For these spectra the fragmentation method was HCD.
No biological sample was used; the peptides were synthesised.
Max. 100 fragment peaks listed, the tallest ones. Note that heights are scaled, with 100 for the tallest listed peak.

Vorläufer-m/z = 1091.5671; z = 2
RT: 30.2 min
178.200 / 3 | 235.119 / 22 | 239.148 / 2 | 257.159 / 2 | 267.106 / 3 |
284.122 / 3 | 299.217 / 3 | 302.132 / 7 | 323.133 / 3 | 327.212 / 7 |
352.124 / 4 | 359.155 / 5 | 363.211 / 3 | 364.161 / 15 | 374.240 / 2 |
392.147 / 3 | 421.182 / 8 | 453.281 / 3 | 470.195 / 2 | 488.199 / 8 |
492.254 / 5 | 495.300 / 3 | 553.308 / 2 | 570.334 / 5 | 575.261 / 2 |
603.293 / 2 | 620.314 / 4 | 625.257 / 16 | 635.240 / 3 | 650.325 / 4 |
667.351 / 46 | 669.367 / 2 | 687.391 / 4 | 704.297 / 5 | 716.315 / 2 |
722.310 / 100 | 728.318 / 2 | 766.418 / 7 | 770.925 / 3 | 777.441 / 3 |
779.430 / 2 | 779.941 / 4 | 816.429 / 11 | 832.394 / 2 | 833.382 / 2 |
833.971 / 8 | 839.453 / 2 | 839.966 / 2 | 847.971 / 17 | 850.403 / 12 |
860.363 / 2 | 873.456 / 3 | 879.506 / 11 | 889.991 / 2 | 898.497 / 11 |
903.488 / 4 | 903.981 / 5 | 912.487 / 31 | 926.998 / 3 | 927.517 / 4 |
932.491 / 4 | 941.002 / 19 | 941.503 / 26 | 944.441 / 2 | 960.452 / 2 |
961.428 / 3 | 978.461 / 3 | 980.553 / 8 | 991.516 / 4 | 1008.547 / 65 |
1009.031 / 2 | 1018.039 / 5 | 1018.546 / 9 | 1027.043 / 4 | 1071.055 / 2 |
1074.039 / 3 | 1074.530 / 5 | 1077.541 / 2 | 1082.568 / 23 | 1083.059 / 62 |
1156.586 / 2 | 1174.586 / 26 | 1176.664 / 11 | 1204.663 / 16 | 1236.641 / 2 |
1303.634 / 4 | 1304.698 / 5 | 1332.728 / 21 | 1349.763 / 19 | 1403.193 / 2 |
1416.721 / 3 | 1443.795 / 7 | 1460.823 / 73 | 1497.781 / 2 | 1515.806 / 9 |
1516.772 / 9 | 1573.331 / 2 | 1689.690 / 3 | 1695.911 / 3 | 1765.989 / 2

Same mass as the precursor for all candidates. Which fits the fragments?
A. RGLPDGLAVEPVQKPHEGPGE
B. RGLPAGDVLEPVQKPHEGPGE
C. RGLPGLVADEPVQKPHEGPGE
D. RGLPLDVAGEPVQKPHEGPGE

B, peptide RGLPAGDVLEPVQKPHEGPGE.

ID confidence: 0.99
Assignments:
internal PH: 235.119
internal QK: 257.159
internal HE: 267.106
y3-H2O: 284.122
a3: 299.217
y3: 302.132
b3: 327.212
y4: 359.155
internal KPH: 363.211
internal PHE: 364.161
internal PHEG: 421.182
internal PVQK: 453.281
y5-H2O: 470.195
y5: 488.199
internal KPHE: 492.254
b5: 495.300
b11 2+: 553.308
internal PHEGPG: 575.261
y6: 625.257
b7-NH3: 650.325
b7: 667.351
internal PVQKPH: 687.391
y7-H2O: 704.297
y7: 722.310
b8: 766.418
b15-NH3 2+: 770.925
b15 2+: 779.430
y8-H2O: 832.394
y8-NH3: 833.382
b16-NH3 2+: 839.453
b16 2+: 847.971
y8: 850.403
b9: 879.506
b17-H2O 2+: 903.488
b17-NH3 2+: 903.981
b17 2+: 912.487
b18-NH3 2+: 932.491
b18 2+: 941.002
b18 2+ isotope: 941.503
y9-H2O: 960.452
y9-NH3: 961.428
y9: 978.461
a10: 980.553
b10-NH3: 991.516
b10: 1008.547
b20-H2O 2+: 1009.031
b20 2+: 1018.039
b20 2+ isotope: 1018.546
y10: 1077.541
precursor-H2O 2+: 1082.568
precursor-NH3 2+: 1083.059
y11-H2O: 1156.586
y11: 1174.586
b12: 1204.663
y12: 1303.634
b13: 1332.728
y13: 1416.721
b14-NH3: 1443.795
b14: 1460.823
y14-H2O: 1497.781